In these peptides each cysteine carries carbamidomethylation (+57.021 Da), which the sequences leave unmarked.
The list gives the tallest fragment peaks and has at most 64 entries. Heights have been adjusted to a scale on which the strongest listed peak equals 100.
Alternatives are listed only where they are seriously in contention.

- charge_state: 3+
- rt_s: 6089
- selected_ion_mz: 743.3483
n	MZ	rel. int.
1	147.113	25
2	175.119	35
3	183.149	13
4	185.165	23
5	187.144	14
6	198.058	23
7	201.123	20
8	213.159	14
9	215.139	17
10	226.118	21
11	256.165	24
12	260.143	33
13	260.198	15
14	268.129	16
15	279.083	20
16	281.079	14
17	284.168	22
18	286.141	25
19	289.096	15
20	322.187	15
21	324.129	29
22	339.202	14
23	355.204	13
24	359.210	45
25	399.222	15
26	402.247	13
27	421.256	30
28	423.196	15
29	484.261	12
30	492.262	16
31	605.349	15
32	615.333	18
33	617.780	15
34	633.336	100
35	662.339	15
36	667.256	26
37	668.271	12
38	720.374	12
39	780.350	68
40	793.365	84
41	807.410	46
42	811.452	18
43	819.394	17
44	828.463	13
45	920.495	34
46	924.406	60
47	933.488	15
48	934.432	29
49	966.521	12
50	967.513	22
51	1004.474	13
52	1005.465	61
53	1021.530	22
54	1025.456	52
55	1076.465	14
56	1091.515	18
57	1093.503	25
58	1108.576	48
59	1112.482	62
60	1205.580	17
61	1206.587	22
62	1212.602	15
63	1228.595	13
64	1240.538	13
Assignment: MKVPSTIACQSTMCPDVFR
Chance of being right: 99%
Not ruled out: n/a
Modified residues: only the fixed ones
Precursor error: -1.2 ppm
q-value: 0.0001
From protein: Alanine--glyoxylate aminotransferase 2, mitochondrial (Agxt2, Q64565)
Position in protein: 213-231
Species: Rattus norvegicus
Measured neutral mass: 2227.023 Da
Fragment ions: 633.34: y5, 793.37: y6, 1112.48: y9, 924.41: y7, 1025.46: y8, 359.21: b3, 175.12: y1, 260.14: b2, 421.26: y3, 286.14: internal-PST, 268.13: internal-PST-H2O, 322.19: y2, 399.22: internal-PSTI, 1240.54: y10, 828.46: b8

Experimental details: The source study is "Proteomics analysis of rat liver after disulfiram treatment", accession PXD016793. The material is from Rattus norvegicus. Conditions of this sample: strain: Sprague-Dawley; material: liver; treatment: disulfiram; dose: 100 mg/kg body weight; medium: standard diet; time: 12 weeks. Digestion: trypsin. MS instrument: Q Exactive | fragmentation: HCD.